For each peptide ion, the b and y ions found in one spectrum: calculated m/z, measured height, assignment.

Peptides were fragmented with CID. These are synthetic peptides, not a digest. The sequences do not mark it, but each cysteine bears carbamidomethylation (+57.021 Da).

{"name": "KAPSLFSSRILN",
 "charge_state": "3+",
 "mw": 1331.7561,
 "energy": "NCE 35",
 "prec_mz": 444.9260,
 "productMz": [133.061, 192.616, 200.139, 246.145, 249.158, 258.169, 297.192, 301.685, 322.692, 345.201, 359.229, 384.224, 475.277, 487.775, 497.308, 515.330, 567.319, 600.859, 644.377, 689.394, 731.409, 818.441, 836.462, 949.547, 974.542, 1036.579, 1087.626],
 "relInt": [15, 1, 1, 10, 1, 1, 1, 2, 1, 1, 5, 3, 1, 13, 44, 6, 1, 100, 15, 29, 1, 3, 1, 1, 1, 1, 1],
 "label": ["y1", "b4(2+)", "b2", "y2", "b5(2+)", "y4(2+)", "b3", "y5(2+)", "b6(2+)", "y6(2+)", "y3", "b4", "y8(2+)", "b9(2+)", "b5", "y4", "y10(2+)", "b11(2+)", "b6", "y6", "b7", "b8", "y7", "y8", "b9", "y9", "b10"]}

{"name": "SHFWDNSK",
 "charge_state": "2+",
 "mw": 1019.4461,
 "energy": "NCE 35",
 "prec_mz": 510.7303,
 "productMz": [147.113, 225.098, 232.111, 234.145, 279.627, 325.151, 337.140, 348.188, 372.167, 394.162, 398.685, 437.678, 463.215, 467.214, 558.246, 649.294, 673.273, 787.316, 796.362, 874.348],
 "relInt": [1, 48, 1, 2, 1, 1, 1, 13, 25, 1, 1, 1, 5, 14, 3, 32, 13, 2, 100, 3],
 "label": ["y1", "b2", "y4(2+)", "y2", "b4(2+)", "y5(2+)", "b5(2+)", "y3", "b3", "b6(2+)", "y6(2+)", "b7(2+)", "y4", "y7(2+)", "b4", "y5", "b5", "b6", "y6", "b7"]}

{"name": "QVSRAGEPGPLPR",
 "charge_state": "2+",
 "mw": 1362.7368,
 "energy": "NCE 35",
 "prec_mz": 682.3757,
 "productMz": [228.134, 272.172, 300.167, 315.166, 318.695, 383.216, 385.256, 413.214, 447.246, 471.267, 482.309, 490.251, 525.296, 539.330, 542.305, 546.793, 568.812, 595.320, 599.326, 618.346, 636.383, 728.369, 765.425, 822.447, 825.421, 882.443, 893.484, 979.496, 1049.585, 1092.580, 1189.632, 1235.686],
 "relInt": [1, 4, 1, 1, 1, 4, 1, 1, 1, 3, 12, 3, 3, 5, 2, 2, 5, 2, 3, 14, 100, 68, 1, 6, 1, 3, 11, 1, 1, 8, 3, 2],
 "label": ["b2", "y2", "b6(2+)", "b3", "y6(2+)", "y7(2+)", "y3", "b8(2+)", "y9(2+)", "b4", "y4", "b10(2+)", "y10(2+)", "y5", "b5", "b11(2+)", "y11(2+)", "b12(2+)", "b6", "y12(2+)", "y6", "b7", "y7", "y8", "b8", "b9", "y9", "b10", "y10", "b11", "b12", "y12"]}

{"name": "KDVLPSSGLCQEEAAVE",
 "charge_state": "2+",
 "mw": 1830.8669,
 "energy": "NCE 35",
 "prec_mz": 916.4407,
 "productMz": [318.166, 343.198, 389.203, 449.256, 456.282, 518.246, 529.271, 553.334, 593.300, 640.366, 647.288, 657.822, 722.343, 727.398, 757.861, 775.347, 784.420, 793.380, 842.914, 897.504, 935.378, 1048.462, 1057.535, 1105.483, 1185.593, 1192.515, 1279.547, 1314.636, 1376.600, 1443.678, 1489.684, 1514.716, 1585.753, 1588.752, 1684.821, 1703.779],
 "relInt": [1, 4, 2, 1, 53, 2, 1, 2, 1, 5, 1, 2, 3, 9, 11, 7, 18, 53, 100, 9, 2, 1, 5, 3, 5, 3, 2, 6, 49, 6, 4, 7, 7, 1, 1, 1],
 "label": ["y3", "b3", "y4", "b9(2+)", "b4", "y5", "b10(2+)", "b5", "b11(2+)", "b6", "y6", "b12(2+)", "b13(2+)", "b7", "b14(2+)", "y7", "b8", "b15(2+)", "b16(2+)", "b9", "y8", "y9", "b10", "y10", "b11", "y11", "y12", "b12", "y13", "b13", "y14", "b14", "b15", "y15", "b16", "y16"]}

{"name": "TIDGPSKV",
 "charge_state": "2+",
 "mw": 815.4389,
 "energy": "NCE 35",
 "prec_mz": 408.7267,
 "productMz": [118.086, 215.139, 244.147, 246.181, 301.661, 330.166, 333.213, 350.187, 358.203, 387.187, 430.266, 484.240, 487.287, 571.272, 602.314, 699.367, 715.398],
 "relInt": [1, 30, 1, 1, 1, 7, 1, 2, 1, 2, 3, 1, 10, 1, 100, 4, 1],
 "label": ["y1", "b2", "y5(2+)", "y2", "y6(2+)", "b3", "y3", "b7(2+)", "y7(2+)", "b4", "y4", "b5", "y5", "b6", "y6", "b7", "y7"]}

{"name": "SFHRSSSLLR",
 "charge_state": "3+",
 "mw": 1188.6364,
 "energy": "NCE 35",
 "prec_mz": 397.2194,
 "productMz": [144.605, 175.119, 186.587, 201.147, 235.108, 244.663, 288.179, 288.203, 308.154, 331.695, 372.167, 401.287, 488.319, 508.270, 528.268, 551.809, 575.351, 615.300, 662.383, 702.332, 789.364, 818.484, 902.448, 1015.532],
 "relInt": [21, 27, 1, 5, 100, 5, 43, 43, 35, 1, 45, 39, 80, 9, 6, 39, 30, 3, 33, 4, 2, 1, 2, 1],
 "label": ["y2(2+)", "y1", "b3(2+)", "y3(2+)", "b2", "y4(2+)", "y5(2+)", "y2", "b5(2+)", "y6(2+)", "b3", "y3", "y4", "b9(2+)", "b4", "y9(2+)", "y5", "b5", "y6", "b6", "b7", "y7", "b8", "b9"]}

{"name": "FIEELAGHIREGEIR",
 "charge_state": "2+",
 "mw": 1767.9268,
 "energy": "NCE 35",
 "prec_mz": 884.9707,
 "productMz": [261.160, 288.203, 390.202, 417.246, 436.751, 449.227, 474.267, 505.281, 519.245, 533.791, 569.310, 583.819, 603.310, 625.852, 632.329, 648.341, 676.852, 690.373, 703.366, 741.373, 754.894, 759.411, 760.388, 797.915, 811.436, 872.495, 897.446, 1009.554, 1010.531, 1066.575, 1137.612, 1166.632, 1250.696, 1295.674, 1352.696, 1481.738, 1508.782, 1594.822],
 "relInt": [2, 43, 4, 3, 2, 1, 33, 3, 10, 9, 11, 5, 19, 64, 4, 3, 8, 61, 6, 20, 13, 9, 8, 11, 12, 5, 11, 7, 16, 6, 7, 15, 2, 30, 7, 100, 2, 25],
 "label": ["b2", "y2", "b3", "y3", "y7(2+)", "b8(2+)", "y4", "y8(2+)", "b4", "y9(2+)", "y10(2+)", "b10(2+)", "y5", "y11(2+)", "b5", "b11(2+)", "b12(2+)", "y12(2+)", "b6", "b13(2+)", "y13(2+)", "y6", "b7", "b14(2+)", "y14(2+)", "y7", "b8", "y8", "b9", "y9", "y10", "b10", "y11", "b11", "b12", "b13", "y13", "b14"]}

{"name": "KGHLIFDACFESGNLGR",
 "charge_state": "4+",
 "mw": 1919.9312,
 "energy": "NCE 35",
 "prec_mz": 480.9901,
 "productMz": [162.095, 173.116, 175.119, 186.124, 230.137, 232.140, 258.648, 271.154, 275.179, 294.833, 302.164, 323.183, 345.224, 348.176, 348.713, 397.199, 406.227, 436.267, 440.213, 440.220, 441.745, 459.267, 469.224, 488.231, 516.289, 520.235, 521.761, 526.245, 549.351, 555.753, 563.940, 579.279, 582.947, 595.295, 598.286, 603.321, 613.267, 659.816, 686.801, 696.419, 703.332, 732.363, 743.343, 788.864, 811.446, 845.406, 868.415, 879.432, 882.483, 1039.463, 1042.514],
 "relInt": [1, 2, 2, 1, 2, 14, 3, 1, 12, 1, 21, 2, 12, 12, 12, 16, 9, 10, 100, 100, 12, 38, 48, 3, 28, 11, 61, 7, 13, 3, 37, 12, 11, 48, 8, 64, 4, 48, 3, 3, 6, 13, 1, 19, 1, 1, 1, 2, 1, 1, 1],
 "label": ["b3(2+)", "y3(2+)", "y1", "b2", "y4(2+)", "y2", "y5(2+)", "b7(3+)", "b5(2+)", "b8(3+)", "y6(2+)", "b3", "y3", "b9(3+)", "b6(2+)", "b10(3+)", "b7(2+)", "b4", "b11(3+)", "y8(2+)", "b8(2+)", "y4", "b12(3+)", "b13(3+)", "y5", "y9(2+)", "b9(2+)", "b14(3+)", "b5", "y10(2+)", "b15(3+)", "y15(3+)", "b16(3+)", "b10(2+)", "y16(3+)", "y6", "y11(2+)", "b11(2+)", "y12(2+)", "b6", "b12(2+)", "y7", "y13(2+)", "b14(2+)", "b7", "b15(2+)", "y15(2+)", "y8", "b8", "y9", "b9"]}

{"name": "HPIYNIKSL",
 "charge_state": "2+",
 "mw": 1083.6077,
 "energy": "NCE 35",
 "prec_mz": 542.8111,
 "productMz": [219.134, 235.119, 256.137, 313.158, 347.229, 348.203, 369.213, 433.748, 460.313, 474.282, 477.264, 511.266, 574.356, 625.309, 737.419, 738.393, 850.503, 866.488, 947.556, 953.520],
 "relInt": [28, 31, 1, 1, 13, 5, 1, 9, 2, 100, 45, 3, 2, 9, 13, 78, 32, 34, 31, 1],
 "label": ["y2", "b2", "b4(2+)", "b5(2+)", "y3", "b3", "y6(2+)", "b7(2+)", "y4", "y8(2+)", "b8(2+)", "b4", "y5", "b5", "y6", "b6", "y7", "b7", "y8", "b8"]}

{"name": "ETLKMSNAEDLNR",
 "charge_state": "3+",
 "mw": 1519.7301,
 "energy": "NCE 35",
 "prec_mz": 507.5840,
 "productMz": [175.119, 231.098, 259.140, 289.162, 323.661, 344.182, 359.180, 402.246, 416.201, 438.218, 459.717, 472.277, 517.273, 525.238, 560.253, 589.285, 603.317, 616.795, 646.315, 690.349, 696.351, 717.353, 804.392, 831.396, 875.429, 918.428, 1004.472, 1049.468, 1119.499],
 "relInt": [2, 1, 7, 17, 11, 1, 18, 29, 12, 4, 6, 2, 100, 13, 3, 12, 1, 2, 62, 1, 1, 8, 1, 1, 1, 1, 1, 1, 1],
 "label": ["y1", "b2", "y4(2+)", "y2", "y5(2+)", "b3", "y6(2+)", "y3", "y7(2+)", "b8(2+)", "y8(2+)", "b4", "y4", "y9(2+)", "b10(2+)", "y10(2+)", "b5", "b11(2+)", "y5", "b6", "y12(2+)", "y6", "b7", "y7", "b8", "y8", "b9", "y9", "b10"]}

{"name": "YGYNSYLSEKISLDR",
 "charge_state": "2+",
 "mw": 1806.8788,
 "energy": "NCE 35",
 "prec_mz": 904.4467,
 "productMz": [290.146, 384.155, 403.230, 430.745, 474.261, 490.262, 498.198, 530.803, 585.230, 603.277, 603.346, 612.335, 655.851, 659.819, 703.335, 712.873, 731.441, 748.294, 817.391, 822.915, 860.484, 861.378, 947.516, 948.410, 1060.600, 1077.452, 1205.547, 1223.663, 1310.695, 1318.631, 1405.663, 1424.738, 1518.747, 1587.801, 1633.774, 1644.823],
 "relInt": [4, 4, 6, 1, 2, 52, 6, 1, 6, 38, 38, 3, 4, 1, 5, 16, 50, 4, 3, 22, 29, 20, 100, 51, 85, 4, 9, 41, 30, 23, 3, 9, 2, 1, 18, 1],
 "label": ["y2", "b3", "y3", "y7(2+)", "y8(2+)", "y4", "b4", "y9(2+)", "b5", "b10(2+)", "y5", "y10(2+)", "y11(2+)", "b11(2+)", "b12(2+)", "y12(2+)", "y6", "b6", "b14(2+)", "y14(2+)", "y7", "b7", "y8", "b8", "y9", "b9", "b10", "y10", "y11", "b11", "b12", "y12", "b13", "y13", "b14", "y14"]}